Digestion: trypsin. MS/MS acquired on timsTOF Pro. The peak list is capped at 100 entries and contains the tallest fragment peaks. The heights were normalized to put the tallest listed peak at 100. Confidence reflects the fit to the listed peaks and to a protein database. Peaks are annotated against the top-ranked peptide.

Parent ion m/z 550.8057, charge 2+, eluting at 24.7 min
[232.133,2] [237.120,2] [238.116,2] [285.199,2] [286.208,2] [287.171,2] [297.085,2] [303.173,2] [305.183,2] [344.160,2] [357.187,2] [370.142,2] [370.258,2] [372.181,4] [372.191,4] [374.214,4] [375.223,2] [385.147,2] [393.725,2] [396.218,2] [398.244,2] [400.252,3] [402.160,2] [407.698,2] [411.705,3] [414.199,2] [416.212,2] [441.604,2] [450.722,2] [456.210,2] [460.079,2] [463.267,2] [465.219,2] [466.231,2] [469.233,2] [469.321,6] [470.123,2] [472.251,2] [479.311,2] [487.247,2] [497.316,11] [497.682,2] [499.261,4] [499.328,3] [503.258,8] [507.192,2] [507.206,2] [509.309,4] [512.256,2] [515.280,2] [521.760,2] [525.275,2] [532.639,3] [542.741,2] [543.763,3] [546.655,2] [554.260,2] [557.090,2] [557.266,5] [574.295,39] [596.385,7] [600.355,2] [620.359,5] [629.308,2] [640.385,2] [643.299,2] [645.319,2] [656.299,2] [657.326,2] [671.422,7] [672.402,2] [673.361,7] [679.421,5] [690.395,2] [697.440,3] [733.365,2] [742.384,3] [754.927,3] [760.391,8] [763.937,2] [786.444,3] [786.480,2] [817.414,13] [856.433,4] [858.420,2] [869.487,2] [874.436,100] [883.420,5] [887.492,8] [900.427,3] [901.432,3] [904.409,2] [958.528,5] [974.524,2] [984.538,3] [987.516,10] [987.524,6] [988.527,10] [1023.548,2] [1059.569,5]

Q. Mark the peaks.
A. {"y(10)": 874.436, "y(6)": 574.295, "y(9)": 817.414, "y(8)": 760.391, "y(5)": 503.258, "y(7)": 673.361, "y(11)": 987.524, "y(6)-NH3": 557.266, "y(10)-H2O": 856.433, "b(6)-H2O": 509.309, "y(8)-NH3++": 372.191, "y(4)": 374.214, "y(8)-H2O": 742.384, "y(3)": 303.173, "y(4)-NH3": 357.187, "b(10)": 869.487}

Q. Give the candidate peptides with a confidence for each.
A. IIGGSVAEAAGR
Confidence: very strong

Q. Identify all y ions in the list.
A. y3, y4, y5, y6, y7, y8, y9, y10 and y11.

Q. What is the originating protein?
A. histidine kinase (CCNA_00623, A0A0H3C466), residues 123 to 134.